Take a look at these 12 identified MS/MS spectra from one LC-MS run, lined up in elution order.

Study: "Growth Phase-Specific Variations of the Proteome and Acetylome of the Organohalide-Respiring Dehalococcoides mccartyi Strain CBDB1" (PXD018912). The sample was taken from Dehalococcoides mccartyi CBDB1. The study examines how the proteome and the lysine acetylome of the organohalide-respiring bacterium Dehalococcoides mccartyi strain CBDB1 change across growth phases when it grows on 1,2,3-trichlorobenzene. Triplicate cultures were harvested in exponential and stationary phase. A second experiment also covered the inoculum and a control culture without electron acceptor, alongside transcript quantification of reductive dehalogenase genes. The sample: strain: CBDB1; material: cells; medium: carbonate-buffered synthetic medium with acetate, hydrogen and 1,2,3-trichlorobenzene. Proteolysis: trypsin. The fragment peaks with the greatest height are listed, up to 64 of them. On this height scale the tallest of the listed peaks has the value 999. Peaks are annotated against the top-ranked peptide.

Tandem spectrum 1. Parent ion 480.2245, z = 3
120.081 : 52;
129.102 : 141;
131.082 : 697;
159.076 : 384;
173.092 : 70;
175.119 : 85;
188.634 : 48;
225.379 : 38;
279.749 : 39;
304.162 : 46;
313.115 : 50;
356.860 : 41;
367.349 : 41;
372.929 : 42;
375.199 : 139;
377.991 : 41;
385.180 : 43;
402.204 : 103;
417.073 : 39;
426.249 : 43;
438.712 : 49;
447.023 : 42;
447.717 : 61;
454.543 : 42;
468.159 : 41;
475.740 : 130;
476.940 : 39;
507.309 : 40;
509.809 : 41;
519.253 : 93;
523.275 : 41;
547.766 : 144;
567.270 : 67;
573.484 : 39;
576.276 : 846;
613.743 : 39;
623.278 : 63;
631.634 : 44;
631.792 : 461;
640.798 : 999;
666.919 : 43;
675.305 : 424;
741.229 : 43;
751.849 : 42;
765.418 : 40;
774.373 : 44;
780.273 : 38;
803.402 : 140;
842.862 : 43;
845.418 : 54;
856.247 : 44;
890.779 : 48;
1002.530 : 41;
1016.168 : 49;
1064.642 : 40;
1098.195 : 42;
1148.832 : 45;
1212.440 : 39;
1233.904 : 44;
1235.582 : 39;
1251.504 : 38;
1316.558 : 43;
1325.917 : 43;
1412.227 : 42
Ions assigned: 120.081 -> imm(F); 131.082 -> a2; 159.076 -> b2; 175.119 -> y1; 304.162 -> y2; 375.199 -> y3; 402.204 -> y7²⁺; 475.740 -> y8²⁺; 519.253 -> y9²⁺; 547.766 -> y10²⁺; 567.270 -> y11-H2O²⁺; 576.276 -> y11²⁺; 631.792 -> y12-H2O²⁺; 640.798 -> y12²⁺; 675.305 -> y6; 803.402 -> y7
Possible identities:
1. SAEGGSFKGNEAER: very strong
Formula: C58H91N19O24
Precursor error: +2.2 ppm
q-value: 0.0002
Order not fixed by the main ion series: S1-A2, G9-E11

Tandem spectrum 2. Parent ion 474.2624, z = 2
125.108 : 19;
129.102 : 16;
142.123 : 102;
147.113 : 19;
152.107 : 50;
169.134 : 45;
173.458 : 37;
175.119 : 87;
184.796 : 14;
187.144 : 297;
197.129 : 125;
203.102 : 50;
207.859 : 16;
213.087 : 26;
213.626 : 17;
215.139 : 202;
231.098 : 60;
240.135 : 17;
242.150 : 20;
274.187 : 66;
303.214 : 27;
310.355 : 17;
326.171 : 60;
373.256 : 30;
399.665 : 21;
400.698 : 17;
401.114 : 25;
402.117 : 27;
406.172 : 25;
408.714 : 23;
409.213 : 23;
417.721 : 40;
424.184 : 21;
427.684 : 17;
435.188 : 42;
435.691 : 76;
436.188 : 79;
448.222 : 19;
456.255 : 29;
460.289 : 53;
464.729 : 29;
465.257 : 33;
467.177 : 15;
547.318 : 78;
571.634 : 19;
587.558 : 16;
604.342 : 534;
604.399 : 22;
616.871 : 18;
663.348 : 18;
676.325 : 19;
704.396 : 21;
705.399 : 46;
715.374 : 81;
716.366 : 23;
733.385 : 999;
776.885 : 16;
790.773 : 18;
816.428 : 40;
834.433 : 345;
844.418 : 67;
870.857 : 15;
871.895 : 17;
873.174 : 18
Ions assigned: 175.119 -> y1; 187.144 -> a2; 197.129 -> b2-H2O; 203.102 -> internal TE-CO; 213.087 -> internal TE-H2O; 215.139 -> b2; 231.098 -> internal TE; 274.187 -> y2; 326.171 -> b3-H2O; 373.256 -> y3; 408.714 -> y8-H2O²⁺; 409.213 -> y8-H2O²⁺ isotope; 417.721 -> y8²⁺; 460.289 -> y4; 465.257 -> precursor-H2O²⁺; 547.318 -> y5; 604.342 -> y6; 715.374 -> y7-H2O; 733.385 -> y7; 816.428 -> y8-H2O; 834.433 -> y8
Possible identities:
1. LTEGSSVVR: very strong
Formula: C39H70N12O15
Precursor error: +2.0 ppm
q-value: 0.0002
Order not fixed by the main ion series: none

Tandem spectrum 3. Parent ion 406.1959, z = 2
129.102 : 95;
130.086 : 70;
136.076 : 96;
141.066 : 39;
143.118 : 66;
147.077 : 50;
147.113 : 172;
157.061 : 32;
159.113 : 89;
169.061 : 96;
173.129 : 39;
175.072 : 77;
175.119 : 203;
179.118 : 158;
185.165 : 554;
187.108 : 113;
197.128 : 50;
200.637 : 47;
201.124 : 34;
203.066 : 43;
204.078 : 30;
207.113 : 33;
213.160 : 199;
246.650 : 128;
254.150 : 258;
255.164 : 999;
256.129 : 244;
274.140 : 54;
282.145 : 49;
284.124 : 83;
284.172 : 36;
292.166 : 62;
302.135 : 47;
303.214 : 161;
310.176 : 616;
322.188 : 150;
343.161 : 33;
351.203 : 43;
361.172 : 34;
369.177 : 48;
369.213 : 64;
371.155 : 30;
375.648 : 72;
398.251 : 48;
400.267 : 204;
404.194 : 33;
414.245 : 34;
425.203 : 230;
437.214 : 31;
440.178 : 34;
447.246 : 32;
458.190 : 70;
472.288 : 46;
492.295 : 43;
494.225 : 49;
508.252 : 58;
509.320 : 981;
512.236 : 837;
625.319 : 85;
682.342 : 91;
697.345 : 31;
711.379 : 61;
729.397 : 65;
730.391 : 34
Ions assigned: 129.102 -> y1-H2O; 130.086 -> y1-NH3; 136.076 -> imm(Y); 147.113 -> y1; 169.061 -> b2-H2O; 282.145 -> b3-H2O; 292.166 -> y2-H2O; 310.176 -> y2; 369.177 -> b4-H2O; 425.203 -> y3; 494.225 -> y4-H2O; 512.236 -> y4; 625.319 -> y5; 682.342 -> y6
Possible identities:
1. EGISDYK: very strong
Formula: C35H54N8O14
Precursor error: +1.6 ppm
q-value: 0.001
Order not fixed by the main ion series: none

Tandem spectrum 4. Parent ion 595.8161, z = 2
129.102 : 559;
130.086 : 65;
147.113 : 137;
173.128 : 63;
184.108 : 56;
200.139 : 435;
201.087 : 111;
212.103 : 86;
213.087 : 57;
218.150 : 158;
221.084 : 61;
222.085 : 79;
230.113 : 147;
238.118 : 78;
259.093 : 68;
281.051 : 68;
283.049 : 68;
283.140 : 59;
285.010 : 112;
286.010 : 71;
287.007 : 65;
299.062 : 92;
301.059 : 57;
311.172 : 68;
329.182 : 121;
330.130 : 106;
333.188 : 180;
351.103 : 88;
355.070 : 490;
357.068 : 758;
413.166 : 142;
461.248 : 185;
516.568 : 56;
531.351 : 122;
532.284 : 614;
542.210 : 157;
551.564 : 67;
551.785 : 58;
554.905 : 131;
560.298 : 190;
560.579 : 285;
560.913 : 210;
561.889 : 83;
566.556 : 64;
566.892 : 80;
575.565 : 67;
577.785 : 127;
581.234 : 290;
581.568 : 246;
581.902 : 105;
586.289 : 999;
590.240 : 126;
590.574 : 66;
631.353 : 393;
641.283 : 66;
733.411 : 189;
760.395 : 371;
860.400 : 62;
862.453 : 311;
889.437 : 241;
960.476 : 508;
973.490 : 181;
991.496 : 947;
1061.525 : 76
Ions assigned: 129.102 -> y1-H2O; 130.086 -> y1-NH3; 147.113 -> y1; 200.139 -> b2; 218.150 -> y2; 311.172 -> b3-H2O; 329.182 -> b3; 531.351 -> y5; 551.785 -> y10-NH3²⁺; 560.298 -> y10²⁺; 733.411 -> y7; 860.400 -> b8; 862.453 -> y8; 973.490 -> b9; 991.496 -> y9
Possible identities:
1. AKEESDSLLAK: very strong
Formula: C50H87N13O20
Precursor error: -1.2 ppm
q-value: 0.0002
Order not fixed by the main ion series: S5-D6, S7-L8
Likely also present: QTAEEVAQSAR, charge 2, m/z 595.29; its peaks: 230.113 -> b2; 333.188 -> y3; 461.248 -> y4; 532.284 -> y5; 631.353 -> y6; 760.395 -> y7; 889.437 -> y8; 960.476 -> y9; 1061.525 -> y10

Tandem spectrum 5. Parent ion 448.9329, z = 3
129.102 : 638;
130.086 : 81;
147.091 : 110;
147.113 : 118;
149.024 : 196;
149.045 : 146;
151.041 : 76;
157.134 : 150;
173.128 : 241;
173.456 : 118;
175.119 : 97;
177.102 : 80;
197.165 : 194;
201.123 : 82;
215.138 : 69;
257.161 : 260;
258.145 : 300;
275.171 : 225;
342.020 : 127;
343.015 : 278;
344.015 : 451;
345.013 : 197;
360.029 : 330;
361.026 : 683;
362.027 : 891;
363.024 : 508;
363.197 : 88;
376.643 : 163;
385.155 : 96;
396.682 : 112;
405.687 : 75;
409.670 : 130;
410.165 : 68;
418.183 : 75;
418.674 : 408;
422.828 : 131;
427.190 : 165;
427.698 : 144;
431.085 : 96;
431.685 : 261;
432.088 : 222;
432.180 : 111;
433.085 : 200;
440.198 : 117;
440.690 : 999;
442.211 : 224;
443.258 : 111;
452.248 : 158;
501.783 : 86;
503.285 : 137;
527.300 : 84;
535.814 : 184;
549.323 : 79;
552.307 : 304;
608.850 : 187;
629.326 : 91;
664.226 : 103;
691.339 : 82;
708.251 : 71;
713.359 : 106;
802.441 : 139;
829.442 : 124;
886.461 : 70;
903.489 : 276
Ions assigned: 129.102 -> y1-H2O; 130.086 -> y1-NH3; 147.113 -> y1; 257.161 -> y2-H2O; 258.145 -> y2-NH3; 275.171 -> y2; 443.258 -> precursor-NH3³⁺; 452.248 -> y8²⁺; 501.783 -> y9²⁺; 503.285 -> y4; 527.300 -> b10-NH3²⁺; 535.814 -> b10²⁺; 552.307 -> y10²⁺; 608.850 -> y11²⁺; 802.441 -> y7; 886.461 -> y8-NH3; 903.489 -> y8
Possible identities:
1. KITVTGNKLDQK: very strong
Formula: C58H105N17O19
Precursor error: -0.3 ppm
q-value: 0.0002
Order not fixed by the main ion series: G6-K8, L9-D10

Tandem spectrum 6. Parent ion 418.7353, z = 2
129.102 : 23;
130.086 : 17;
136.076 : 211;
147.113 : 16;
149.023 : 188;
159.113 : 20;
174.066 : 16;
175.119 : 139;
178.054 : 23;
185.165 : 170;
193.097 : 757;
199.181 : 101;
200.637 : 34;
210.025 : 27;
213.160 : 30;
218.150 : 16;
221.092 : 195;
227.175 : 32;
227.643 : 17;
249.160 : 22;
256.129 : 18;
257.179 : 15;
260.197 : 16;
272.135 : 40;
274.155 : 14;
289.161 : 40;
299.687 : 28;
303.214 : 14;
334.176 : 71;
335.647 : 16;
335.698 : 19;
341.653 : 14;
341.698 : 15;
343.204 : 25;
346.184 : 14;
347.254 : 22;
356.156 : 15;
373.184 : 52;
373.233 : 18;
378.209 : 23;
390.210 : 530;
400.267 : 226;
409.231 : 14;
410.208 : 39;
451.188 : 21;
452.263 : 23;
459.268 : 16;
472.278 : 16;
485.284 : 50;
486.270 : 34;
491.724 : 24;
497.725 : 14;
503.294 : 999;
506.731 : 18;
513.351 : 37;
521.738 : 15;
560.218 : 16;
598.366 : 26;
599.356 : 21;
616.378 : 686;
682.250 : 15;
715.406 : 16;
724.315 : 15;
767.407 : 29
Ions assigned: 136.076 -> imm(Y); 175.119 -> y1; 193.097 -> a2; 199.181 -> internal IL-CO; 221.092 -> b2; 227.175 -> internal IL; 272.135 -> y2-NH3; 289.161 -> y2; 299.687 -> y5-H2O²⁺; 334.176 -> b3; 373.184 -> y3-NH3; 390.210 -> y3; 485.284 -> y4-H2O; 486.270 -> y4-NH3; 503.294 -> y4; 598.366 -> y5-H2O; 599.356 -> y5-NH3; 616.378 -> y5
Possible identities:
1. GYILTNR: very strong
Formula: C37H61N11O11
Precursor error: +1.0 ppm
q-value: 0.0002
Order not fixed by the main ion series: G1-Y2

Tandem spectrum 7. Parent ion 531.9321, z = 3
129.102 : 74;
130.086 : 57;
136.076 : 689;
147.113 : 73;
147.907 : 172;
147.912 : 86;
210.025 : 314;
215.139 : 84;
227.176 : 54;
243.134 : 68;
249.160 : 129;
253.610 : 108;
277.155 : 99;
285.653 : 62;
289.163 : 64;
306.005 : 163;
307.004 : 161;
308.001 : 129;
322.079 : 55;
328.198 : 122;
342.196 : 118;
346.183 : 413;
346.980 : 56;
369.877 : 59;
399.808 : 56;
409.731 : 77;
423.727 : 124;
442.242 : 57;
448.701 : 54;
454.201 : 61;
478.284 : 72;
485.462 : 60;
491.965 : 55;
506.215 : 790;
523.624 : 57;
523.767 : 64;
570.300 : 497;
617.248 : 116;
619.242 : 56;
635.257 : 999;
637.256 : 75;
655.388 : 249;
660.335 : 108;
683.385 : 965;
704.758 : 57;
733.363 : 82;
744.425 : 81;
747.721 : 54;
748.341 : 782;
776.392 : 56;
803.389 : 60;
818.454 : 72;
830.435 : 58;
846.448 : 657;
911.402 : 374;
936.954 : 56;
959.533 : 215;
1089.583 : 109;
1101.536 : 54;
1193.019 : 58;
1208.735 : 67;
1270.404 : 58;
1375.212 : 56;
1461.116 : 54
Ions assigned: 136.076 -> imm(Y); 215.139 -> internal LE-CO; 243.134 -> internal LE; 249.160 -> internal IY-CO; 253.610 -> y5²⁺; 277.155 -> internal IY; 285.653 -> b5²⁺; 289.163 -> y3; 342.196 -> b6²⁺; 346.183 -> y4; 423.727 -> b7²⁺; 442.242 -> b4; 506.215 -> y5; 570.300 -> b5; 617.248 -> y6-H2O; 635.257 -> y6; 655.388 -> a6; 683.385 -> b6; 748.341 -> y7; 818.454 -> a7; 846.448 -> b7; 911.402 -> y8; 959.533 -> b8
Possible identities:
1. VRGEQIYLEC(cam)GGGR: very strong
Formula: C66H108N22O22S
Precursor error: +1.0 ppm
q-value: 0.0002
Order not fixed by the main ion series: V1-E4, G12-R14

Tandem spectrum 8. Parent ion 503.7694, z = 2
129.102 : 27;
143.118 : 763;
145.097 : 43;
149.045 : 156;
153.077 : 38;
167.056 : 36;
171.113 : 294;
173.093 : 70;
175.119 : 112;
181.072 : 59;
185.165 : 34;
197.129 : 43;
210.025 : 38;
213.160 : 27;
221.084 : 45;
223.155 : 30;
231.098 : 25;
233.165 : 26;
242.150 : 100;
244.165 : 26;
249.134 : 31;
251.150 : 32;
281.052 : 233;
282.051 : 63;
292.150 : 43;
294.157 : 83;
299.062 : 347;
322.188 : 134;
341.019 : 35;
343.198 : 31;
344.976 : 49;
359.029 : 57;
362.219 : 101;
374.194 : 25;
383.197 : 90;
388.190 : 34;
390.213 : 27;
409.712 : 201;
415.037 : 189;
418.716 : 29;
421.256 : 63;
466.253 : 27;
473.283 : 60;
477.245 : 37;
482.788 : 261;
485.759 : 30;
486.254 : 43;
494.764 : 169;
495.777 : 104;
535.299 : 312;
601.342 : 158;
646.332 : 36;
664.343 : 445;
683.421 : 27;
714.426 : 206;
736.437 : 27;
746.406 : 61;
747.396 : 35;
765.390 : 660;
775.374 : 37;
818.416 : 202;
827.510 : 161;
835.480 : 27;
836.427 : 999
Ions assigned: 143.118 -> a2; 145.097 -> internal AT-CO; 171.113 -> b2; 173.093 -> internal AT; 175.119 -> y1; 231.098 -> internal TE; 242.150 -> b3; 322.188 -> y2; 343.198 -> b4; 374.194 -> y6-H2O²⁺; 383.197 -> y6²⁺; 409.712 -> y7-H2O²⁺; 418.716 -> y7²⁺; 421.256 -> y3; 466.253 -> y8-H2O²⁺; 494.764 -> precursor-H2O²⁺; 535.299 -> y4; 646.332 -> y5-H2O; 664.343 -> y5; 765.390 -> y6; 818.416 -> y7-H2O; 836.427 -> y7
Possible identities:
1. GLATENVFR: very strong
Formula: C44H71N13O14
Precursor error: -0.1 ppm
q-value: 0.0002
Order not fixed by the main ion series: G1-L2

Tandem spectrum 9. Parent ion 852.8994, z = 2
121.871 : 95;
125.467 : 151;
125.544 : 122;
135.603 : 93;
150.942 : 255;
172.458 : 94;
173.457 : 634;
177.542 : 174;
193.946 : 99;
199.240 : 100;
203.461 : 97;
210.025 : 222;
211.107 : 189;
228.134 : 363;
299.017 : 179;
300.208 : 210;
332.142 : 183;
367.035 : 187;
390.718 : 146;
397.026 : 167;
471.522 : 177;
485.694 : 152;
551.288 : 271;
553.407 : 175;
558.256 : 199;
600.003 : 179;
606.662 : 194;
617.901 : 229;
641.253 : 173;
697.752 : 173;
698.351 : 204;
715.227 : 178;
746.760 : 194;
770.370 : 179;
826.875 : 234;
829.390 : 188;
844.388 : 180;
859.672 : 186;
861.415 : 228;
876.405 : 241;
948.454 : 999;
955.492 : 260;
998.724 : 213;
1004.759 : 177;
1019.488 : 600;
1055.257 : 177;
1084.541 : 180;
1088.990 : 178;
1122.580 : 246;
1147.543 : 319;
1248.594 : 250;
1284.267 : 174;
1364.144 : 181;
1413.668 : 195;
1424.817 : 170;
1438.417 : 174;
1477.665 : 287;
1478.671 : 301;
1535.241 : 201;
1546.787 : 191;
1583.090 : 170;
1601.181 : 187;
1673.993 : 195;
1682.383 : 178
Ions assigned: 211.107 -> b2-NH3; 228.134 -> b2; 551.288 -> y5; 558.256 -> b5; 698.351 -> y6; 844.388 -> b8; 861.415 -> y7; 948.454 -> y8; 955.492 -> y9-CH4SO; 1019.488 -> y9; 1147.543 -> y10; 1248.594 -> y11; 1413.668 -> y13-CH4SO; 1477.665 -> y13; 1478.671 -> y13 isotope
Possible identities:
1. VQDNTQASYFGM(ox)VTK: very strong
Formula: C73H113N19O26S
Precursor error: +1.0 ppm
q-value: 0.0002
Order not fixed by the main ion series: V1-Q2, D3-N4, G11-K15

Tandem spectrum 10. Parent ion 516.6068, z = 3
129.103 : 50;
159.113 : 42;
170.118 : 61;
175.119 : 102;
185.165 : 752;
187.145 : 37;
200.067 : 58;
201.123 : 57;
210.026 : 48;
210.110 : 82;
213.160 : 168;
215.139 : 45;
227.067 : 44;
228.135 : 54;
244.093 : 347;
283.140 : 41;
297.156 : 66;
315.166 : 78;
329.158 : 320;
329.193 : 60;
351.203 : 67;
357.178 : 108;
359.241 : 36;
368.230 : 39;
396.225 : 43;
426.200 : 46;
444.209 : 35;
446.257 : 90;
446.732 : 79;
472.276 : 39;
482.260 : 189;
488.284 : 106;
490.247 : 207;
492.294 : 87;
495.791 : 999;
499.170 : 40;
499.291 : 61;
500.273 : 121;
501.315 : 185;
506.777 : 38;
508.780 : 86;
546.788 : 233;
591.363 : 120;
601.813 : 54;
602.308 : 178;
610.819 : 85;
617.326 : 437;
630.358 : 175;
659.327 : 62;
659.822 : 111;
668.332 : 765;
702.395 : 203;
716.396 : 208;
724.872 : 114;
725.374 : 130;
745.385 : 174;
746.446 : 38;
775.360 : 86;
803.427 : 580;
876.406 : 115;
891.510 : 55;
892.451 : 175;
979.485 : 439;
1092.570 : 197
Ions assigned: 175.119 -> y1; 185.165 -> a2; 201.123 -> internal LS; 213.160 -> b2; 244.093 -> internal DQ; 357.178 -> internal IDQ; 444.209 -> internal DQLS; 446.732 -> y7²⁺; 490.247 -> y8²⁺; 501.315 -> y4; 546.788 -> y9²⁺; 601.813 -> y10-H2O²⁺; 602.308 -> y10-NH3²⁺; 610.819 -> y10²⁺; 630.358 -> y5; 659.327 -> y11-H2O²⁺; 659.822 -> y11-NH3²⁺; 668.332 -> y11²⁺; 724.872 -> y12²⁺; 725.374 -> y12²⁺ isotope; 745.385 -> y6; 803.427 -> b7; 892.451 -> y7; 979.485 -> y8; 1092.570 -> y9
Possible identities:
1. VIDQLSFDEPKTR: very strong
Formula: C68H110N18O23
Precursor error: -0.4 ppm
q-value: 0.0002
Order not fixed by the main ion series: P10-T12
Likely also present: GGISVEEALR, charge 2, m/z 515.78; its peaks: 228.135 -> b3; 315.166 -> b4; 359.241 -> y3; 488.284 -> y4; 617.326 -> y5; 716.396 -> y6

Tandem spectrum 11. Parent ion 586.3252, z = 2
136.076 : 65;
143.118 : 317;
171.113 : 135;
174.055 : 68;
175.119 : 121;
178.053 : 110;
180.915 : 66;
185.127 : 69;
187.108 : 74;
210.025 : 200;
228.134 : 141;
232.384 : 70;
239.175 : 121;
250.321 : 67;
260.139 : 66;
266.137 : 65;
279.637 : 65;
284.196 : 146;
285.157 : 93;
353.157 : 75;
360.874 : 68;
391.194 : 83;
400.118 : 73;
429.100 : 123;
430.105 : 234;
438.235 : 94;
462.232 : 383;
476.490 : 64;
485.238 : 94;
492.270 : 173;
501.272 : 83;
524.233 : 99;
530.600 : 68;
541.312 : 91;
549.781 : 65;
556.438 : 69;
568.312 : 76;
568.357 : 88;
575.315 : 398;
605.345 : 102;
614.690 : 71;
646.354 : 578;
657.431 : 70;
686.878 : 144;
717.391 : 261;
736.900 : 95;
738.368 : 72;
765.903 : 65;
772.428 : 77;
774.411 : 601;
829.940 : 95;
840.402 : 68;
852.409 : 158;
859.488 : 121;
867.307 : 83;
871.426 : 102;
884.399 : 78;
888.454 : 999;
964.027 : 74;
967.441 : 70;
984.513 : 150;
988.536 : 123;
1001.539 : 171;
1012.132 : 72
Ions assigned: 143.118 -> a2; 171.113 -> b2; 175.119 -> y1; 185.127 -> internal AI; 228.134 -> internal LN; 284.196 -> b3; 285.157 -> internal LNG; 391.194 -> y3; 438.235 -> b5-NH3; 462.232 -> y4; 492.270 -> y10-H2O²⁺; 501.272 -> y10²⁺; 575.315 -> y5; 646.354 -> y6; 717.391 -> y7; 774.411 -> y8; 871.426 -> y9-NH3; 888.454 -> y9; 984.513 -> y10-NH3; 1001.539 -> y10
Possible identities:
1. GLLNGAAIASER: very strong
Formula: C49H86N16O17
Precursor error: +0.1 ppm
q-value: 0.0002
Order not fixed by the main ion series: G1-L2, S10-E11

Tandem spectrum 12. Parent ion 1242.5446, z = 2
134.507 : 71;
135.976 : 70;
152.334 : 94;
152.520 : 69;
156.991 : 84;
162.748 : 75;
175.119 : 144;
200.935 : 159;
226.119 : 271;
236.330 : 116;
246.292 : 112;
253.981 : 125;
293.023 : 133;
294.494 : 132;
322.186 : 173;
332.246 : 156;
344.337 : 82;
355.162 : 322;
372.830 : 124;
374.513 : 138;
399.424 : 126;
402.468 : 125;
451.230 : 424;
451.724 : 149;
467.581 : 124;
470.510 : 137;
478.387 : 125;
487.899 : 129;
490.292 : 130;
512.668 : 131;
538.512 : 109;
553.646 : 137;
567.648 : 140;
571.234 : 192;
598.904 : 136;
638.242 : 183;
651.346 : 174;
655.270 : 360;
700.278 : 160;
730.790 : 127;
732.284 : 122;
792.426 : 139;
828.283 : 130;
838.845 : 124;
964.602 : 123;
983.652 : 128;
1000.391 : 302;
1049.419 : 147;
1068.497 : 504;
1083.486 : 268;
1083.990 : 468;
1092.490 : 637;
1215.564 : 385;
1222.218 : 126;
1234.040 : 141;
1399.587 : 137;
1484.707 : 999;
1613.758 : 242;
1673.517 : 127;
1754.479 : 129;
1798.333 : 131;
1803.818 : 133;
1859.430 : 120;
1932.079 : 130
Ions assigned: 175.119 -> y1; 226.119 -> internal PQ; 322.186 -> y2; 355.162 -> internal PQE; 451.230 -> y3; 571.234 -> internal PQETD; 638.242 -> b6-NH3; 651.346 -> y5; 655.270 -> b6; 700.278 -> internal PQETDE; 1000.391 -> b9; 1068.497 -> y9; 1083.486 -> y19-H2O²⁺; 1083.990 -> y19-H2O²⁺ isotope; 1092.490 -> y19²⁺; 1215.564 -> y10; 1234.040 -> precursor-NH3²⁺; 1484.707 -> y13; 1613.758 -> y14
Possible identities:
1. DANPQETDEPTAFSDSQTVEFR: strong
Formula: C104H154N28O43
Precursor error: +0.9 ppm
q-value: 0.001
Order not fixed by the main ion series: D1-N3, P4-E6, T7-D8, P10-A12, S14-Q17, T18-V19